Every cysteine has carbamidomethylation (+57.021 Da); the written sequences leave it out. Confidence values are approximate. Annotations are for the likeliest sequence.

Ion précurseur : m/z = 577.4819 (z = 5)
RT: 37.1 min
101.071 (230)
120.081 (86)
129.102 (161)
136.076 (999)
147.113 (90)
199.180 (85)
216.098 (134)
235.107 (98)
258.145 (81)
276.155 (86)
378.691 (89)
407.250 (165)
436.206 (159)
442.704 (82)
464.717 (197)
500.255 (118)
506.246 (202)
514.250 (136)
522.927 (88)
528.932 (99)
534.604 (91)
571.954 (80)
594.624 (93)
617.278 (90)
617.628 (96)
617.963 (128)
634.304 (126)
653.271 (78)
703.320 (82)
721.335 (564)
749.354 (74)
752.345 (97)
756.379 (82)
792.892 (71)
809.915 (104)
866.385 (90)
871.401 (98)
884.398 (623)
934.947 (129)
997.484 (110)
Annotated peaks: 147.113 y1, 276.155 y2, 506.246 y4, 634.304 y5, 721.335 y6, 884.398 y7, 442.704 y7++, 997.484 y8, 407.250 b3, 756.379 b6, 378.691 b6++, 871.401 b7, 436.206 b7++, 464.717 b8++, 514.250 b9++, 792.892 b14++, 528.932 b14+++, 129.102 y1-H2O, 258.145 y2-H2O, 617.278 y5-NH3, 703.320 y6-H2O, 866.385 y7-H2O, 934.947 b17-H2O++, 216.098 internal-SQ, 101.071 imm. Q, 136.076 imm. Y
Sequence: RLHYGEN[Deamidated]GVQKDVSQSSIYSQTEEK
Match confidence: very strong, 99%
Other candidates: n/a
Elemental formula: C122H191N35O46; Calculated monoisotopic mass: 2882.3682 Da; Precursor mass error: +1.7 ppm; Intensity explained: 79%; Protein: Semenogelin-1 (SEMG1, P04279); Precursor neutral mass: 2882.373 Da

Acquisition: The sample comes from Homo sapiens. Experimental condition: material: ejaculated spermatozoa. The enzyme used for digestion was trypsin. MS/MS fragmentation: HCD.